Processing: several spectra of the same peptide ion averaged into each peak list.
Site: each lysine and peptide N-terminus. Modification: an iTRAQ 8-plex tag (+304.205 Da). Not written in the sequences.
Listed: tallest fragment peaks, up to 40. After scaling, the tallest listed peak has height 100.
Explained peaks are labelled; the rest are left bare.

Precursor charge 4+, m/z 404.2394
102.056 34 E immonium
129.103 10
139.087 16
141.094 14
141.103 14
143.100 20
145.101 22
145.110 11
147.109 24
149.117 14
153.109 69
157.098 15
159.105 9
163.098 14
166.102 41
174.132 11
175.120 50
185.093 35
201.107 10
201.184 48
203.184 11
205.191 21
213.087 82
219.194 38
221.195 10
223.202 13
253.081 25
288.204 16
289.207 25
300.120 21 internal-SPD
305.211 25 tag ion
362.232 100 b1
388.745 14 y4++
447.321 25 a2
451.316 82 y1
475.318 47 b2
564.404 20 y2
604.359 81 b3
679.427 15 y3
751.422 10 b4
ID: GLEFSPDLK 99%
PTMs: only the fixed ones
Chemical formula: C60[13C]14H120N16[15N]2O21
Share of listed intensity explained: 41%
Cleavages seen: 8 of 8
Protein's organism: Escherichia coli
Residues whose order the peaks leave open: none

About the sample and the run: Sample source (organism): Escherichia coli. Fragmented by HCD.